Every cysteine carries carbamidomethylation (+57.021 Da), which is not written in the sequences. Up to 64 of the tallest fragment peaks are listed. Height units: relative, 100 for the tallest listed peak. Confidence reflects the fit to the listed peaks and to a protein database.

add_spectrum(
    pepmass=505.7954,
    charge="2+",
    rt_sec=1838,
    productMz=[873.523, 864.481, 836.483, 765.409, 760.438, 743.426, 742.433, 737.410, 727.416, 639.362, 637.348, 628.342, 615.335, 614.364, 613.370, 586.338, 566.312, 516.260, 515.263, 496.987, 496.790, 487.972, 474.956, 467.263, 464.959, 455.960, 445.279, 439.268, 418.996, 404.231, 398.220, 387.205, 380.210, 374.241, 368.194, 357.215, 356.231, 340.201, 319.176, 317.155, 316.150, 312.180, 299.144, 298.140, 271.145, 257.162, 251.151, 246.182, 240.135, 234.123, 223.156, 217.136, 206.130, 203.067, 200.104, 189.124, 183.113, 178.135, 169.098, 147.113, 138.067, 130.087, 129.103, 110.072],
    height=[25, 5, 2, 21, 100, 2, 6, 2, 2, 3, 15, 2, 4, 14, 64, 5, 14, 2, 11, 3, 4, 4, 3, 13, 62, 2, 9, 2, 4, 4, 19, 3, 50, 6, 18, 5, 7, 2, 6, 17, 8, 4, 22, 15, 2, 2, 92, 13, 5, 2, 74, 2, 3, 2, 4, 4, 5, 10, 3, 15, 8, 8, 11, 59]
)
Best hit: HLFPAAQVK
Certainty: 99%
Not ruled out: n/a
Modifications: none; Molecular formula: C48H75N13O11; Mass error: +5.3 ppm; Matched intensity: 74%; Backbone bonds with an ion: 7 of 8; Protein: Short-chain specific acyl-CoA dehydrogenase, mitochondrial (ACADS, P16219); Residues: 64-72; Precursor neutral mass: 1009.576 Da; Order taken from the database: P4-A5
Fragment ions: 760.438: y7 | 251.151: b2 | 223.156: a2 | 613.370: y6 | 110.072: imm(H) | 380.210: b3-H2O | 873.523: y8 | 765.409: b7 | 398.220: b3 | 368.194: internal PAAQ | 637.348: b6 | 147.113: y1 | 566.312: b5 | 467.263: internal PAAQV | 246.182: y2 | 129.103: y1-H2O | 445.279: y4 | 130.087: y1-NH3 | 356.231: y3-H2O | 319.176: b6++ | 374.241: y3 | 864.481: b8 | 357.215: y3-NH3 | 240.135: internal PAA | 496.790: prec-H2O++ | 200.104: internal AQ | 169.098: internal PA | 387.205: internal FPAA | 737.410: a7 | 836.483: a8

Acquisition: Species sampled: Homo sapiens. Fragmentation used: HCD.